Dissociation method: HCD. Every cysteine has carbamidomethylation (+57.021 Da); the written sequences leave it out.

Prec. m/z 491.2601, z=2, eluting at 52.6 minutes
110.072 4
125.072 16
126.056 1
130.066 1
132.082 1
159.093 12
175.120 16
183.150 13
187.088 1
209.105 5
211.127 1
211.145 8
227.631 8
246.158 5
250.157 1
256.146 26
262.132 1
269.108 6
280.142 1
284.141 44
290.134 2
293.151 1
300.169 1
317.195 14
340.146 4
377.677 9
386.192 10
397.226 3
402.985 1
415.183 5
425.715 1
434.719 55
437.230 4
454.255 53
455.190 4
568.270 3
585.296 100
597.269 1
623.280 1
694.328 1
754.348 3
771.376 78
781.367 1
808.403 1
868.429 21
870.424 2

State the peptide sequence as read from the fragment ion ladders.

Converting the precursor at m/z 491.2601 (2+) to neutral mass gives 980.506 Da.

Here is the y series, read from the C-terminus and starting from water plus a proton (19.018):
y1 175.120: +156.102 = R
y2 246.158: +71.038 = A
y3 317.195: +71.037 = A
y4 454.255: +137.060 = H
y5 585.296: +131.041 = M
y6 771.376: +186.080 = W
y7 868.429: +97.053 = P
From the final y ion to the whole peptide (MH+): 113.08 = L/I

Take a proton (1.007) as the start and read the b series from the N-terminus:
b2 211.145: +210.138 = a mass that would fit L/I + P
b3 397.226: +186.081 = W

IPWMHAAR is the matched peptide, and its calculated mass is 980.501 Da. The masses do not tell L from I, so that choice is not read from the ladders.

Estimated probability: 0.99
Peak identities: 110.07 [Imm-H]; 159.09 [Imm-W]; 175.12 [y1]; 183.15 [a2]; 209.11 [internal-HA]; 211.15 [b2]; 227.63 [y4^2]; 246.16 [y2]; 256.15 [internal-PW-28]; 269.11 [internal-MH]; 280.14 [internal-HAA]; 284.14 [internal-PW]; 293.15 [y5^2]; 300.17 [y3-17]; 317.20 [y3]; 340.15 [internal-MHA]; 377.68 [y6-17^2]; 386.19 [y6^2]; 397.23 [b3]; 415.18 [internal-PWM]; 434.72 [y7^2]; 437.23 [y4-17]; 454.26 [y4]; 455.19 [internal-WMH]; 568.27 [y5-17]; 585.30 [y5]; 623.28 [internal-PWMHA]; 754.35 [y6-17]; 771.38 [y6]; 868.43 [y7]